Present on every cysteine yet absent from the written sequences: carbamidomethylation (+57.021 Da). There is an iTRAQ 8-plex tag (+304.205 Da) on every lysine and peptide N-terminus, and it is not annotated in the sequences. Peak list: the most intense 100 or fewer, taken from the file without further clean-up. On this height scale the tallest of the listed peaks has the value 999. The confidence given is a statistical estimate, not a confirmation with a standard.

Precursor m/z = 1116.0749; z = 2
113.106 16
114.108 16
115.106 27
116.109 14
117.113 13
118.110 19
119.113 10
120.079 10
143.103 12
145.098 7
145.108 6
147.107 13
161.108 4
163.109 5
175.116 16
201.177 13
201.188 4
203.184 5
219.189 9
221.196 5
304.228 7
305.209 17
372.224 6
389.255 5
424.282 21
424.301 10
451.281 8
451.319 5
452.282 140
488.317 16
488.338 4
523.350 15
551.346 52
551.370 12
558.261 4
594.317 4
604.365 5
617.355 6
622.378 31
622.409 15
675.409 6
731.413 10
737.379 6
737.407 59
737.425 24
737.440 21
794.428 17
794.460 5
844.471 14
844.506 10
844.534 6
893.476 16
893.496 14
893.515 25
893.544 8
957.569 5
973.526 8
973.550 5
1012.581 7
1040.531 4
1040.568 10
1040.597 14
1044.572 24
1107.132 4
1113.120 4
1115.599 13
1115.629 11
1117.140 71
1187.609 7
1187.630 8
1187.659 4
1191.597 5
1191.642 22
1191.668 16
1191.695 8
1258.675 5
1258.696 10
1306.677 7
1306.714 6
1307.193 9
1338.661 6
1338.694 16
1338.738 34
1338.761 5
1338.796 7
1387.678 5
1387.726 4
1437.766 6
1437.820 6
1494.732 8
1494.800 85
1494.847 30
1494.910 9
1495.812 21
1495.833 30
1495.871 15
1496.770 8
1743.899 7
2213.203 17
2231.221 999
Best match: FVADGVFFAELNEVLTR
Confidence: almost certain, 99%
Mods: only the fixed ones
Molecular formula: C97[13C]7H159N24[15N]O29
Calculated monoisotopic mass: 2230.1941 Da
Mass error: -26.4 ppm
Backbone bonds with an ion: 15 of 16
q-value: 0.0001
Neutral mass: 2230.135 Da
Marked peaks: y(1) (175.116), y(3) (389.255), y(4) (488.317), y(5) (617.355), y(6) (731.413), y(7) (844.471), y(8) (973.526), y(9) (1044.572), y(10) (1191.642), y(11) (1338.694), y(12) (1437.766), y(13) (1494.800), b(1) (452.282), b(2) (551.346), b(3) (622.378), b(4) (737.407), b(5) (794.428), b(6) (893.496), b(7) (1040.568), b(8) (1187.630), b(9) (1258.675), b(10) (1387.726), b(13) (1743.899), y(3)-NH3 (372.224), b(3)-H2O (604.365), a(1) (424.282), a(2) (523.350), cleaved tag (305.209), reporter (113.106), reporter (114.108), reporter (115.106), reporter (116.109), reporter (117.113), reporter (118.110), reporter (119.113), y(13) iso1 (1495.812)

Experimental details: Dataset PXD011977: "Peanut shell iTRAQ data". Sample source (organism): Arachis hypogaea. Recorded for this sample: run type: fraction series; material: shell; extract: high-pH reversed-phase peptide fraction; itraq channels: mixed treatment conditions. Protease: trypsin. The spectra were recorded on TripleTOF 5600.